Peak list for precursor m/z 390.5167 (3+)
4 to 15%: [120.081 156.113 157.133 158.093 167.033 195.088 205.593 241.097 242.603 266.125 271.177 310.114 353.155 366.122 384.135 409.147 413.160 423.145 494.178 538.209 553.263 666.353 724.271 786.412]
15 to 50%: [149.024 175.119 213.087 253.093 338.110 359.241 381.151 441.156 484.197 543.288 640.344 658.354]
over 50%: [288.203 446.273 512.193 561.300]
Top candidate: MDHGAPDSAIR
Est. probability: 99%
PTMs: none
Precursor mass error: -1.1 ppm
Cleavages seen: 8 of 10
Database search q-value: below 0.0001
From protein: Superoxide dismutase [Cu-Zn] (LOC113505811, A0A7E5WV88)
Residues: 68-78
Residues the ladder does not order: M1-H3
Peak labels:
  446.273 y(4)
  512.193 b(5)
  561.300 y(5)
  288.203 y(2)
  441.156 b(4)
  359.241 y(3)
  175.119 y(1)
  543.288 y(5)-H2O
  484.197 a(5)
  213.087 int(PD)
  640.344 y(6)-H2O
  381.151 int(DHGA)
  658.354 y(6)
  253.093 int(DH)
  384.135 b(3)
  271.177 y(2)-NH3
  195.088 int(HG)
  266.125 int(HGA)
  310.114 int(DHG)
  423.145 b(4)-H2O
  494.178 b(5)-H2O
  366.122 b(3)-H2O
  724.271 b(7)
  158.093 y(1)-NH3
  413.160 a(4)
  786.412 y(8)

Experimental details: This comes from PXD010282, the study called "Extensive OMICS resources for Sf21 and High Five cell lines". Organisms in this study: Spodoptera frugiperda and Trichoplusia ni. The sample: strain: High Five; material: cells; extract: tryptic peptides, high pH reversed-phase prefractionated; method: MaxQuant Andromeda peak list, HCD FTMS. Proteolytic enzyme: trypsin. The peak lists were processed by MaxQuant, which moves fragments of known charge to their 1+ m/z.